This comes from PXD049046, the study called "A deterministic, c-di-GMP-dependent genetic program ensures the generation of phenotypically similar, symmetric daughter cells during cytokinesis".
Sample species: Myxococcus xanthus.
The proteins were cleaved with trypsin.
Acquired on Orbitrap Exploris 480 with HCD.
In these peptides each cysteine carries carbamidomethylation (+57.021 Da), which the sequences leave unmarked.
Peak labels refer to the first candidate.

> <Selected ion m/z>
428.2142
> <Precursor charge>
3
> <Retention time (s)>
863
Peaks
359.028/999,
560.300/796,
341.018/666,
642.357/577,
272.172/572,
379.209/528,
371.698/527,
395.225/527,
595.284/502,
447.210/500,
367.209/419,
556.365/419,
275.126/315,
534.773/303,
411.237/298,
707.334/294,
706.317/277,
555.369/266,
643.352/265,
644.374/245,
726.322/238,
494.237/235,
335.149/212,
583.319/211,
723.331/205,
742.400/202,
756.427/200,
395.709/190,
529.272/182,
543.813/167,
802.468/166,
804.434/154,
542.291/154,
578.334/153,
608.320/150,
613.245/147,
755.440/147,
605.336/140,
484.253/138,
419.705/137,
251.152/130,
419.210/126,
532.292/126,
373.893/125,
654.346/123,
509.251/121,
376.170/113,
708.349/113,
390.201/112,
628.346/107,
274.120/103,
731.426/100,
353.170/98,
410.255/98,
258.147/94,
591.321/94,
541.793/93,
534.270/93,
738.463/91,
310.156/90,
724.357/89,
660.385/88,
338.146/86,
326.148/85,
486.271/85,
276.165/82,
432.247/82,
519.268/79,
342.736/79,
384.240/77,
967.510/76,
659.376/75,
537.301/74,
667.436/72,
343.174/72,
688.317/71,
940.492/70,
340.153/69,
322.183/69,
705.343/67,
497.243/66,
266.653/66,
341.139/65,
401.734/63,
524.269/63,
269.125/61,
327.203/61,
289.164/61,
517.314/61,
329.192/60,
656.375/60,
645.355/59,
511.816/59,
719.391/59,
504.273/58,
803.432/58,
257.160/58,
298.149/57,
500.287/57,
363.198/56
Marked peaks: 322.183 is y2 +FR; 379.209 is y3 +G; 494.237 is y4 +D; 595.284 is y5 +T; 298.149 is y5++; 723.331 is y6 +Q; 275.126 is b2 +HH; 376.170 is b3 +T; 447.210 is b4 +A; 560.300 is b5 +I; 705.343 is y6-H2O; 706.317 is y6-NH3; 353.170 is y6-H2O++; 542.291 is b5-H2O
Interpretation: HHTAIQTDGFR - confident, 99%
Modifications: none
Formula: C55H83N19O17
Calculated monoisotopic mass: 1281.6214 Da
Mass error: -0.5 ppm
Bonds covered: 8 of 10
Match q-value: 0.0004
Measured neutral mass: 1281.621 Da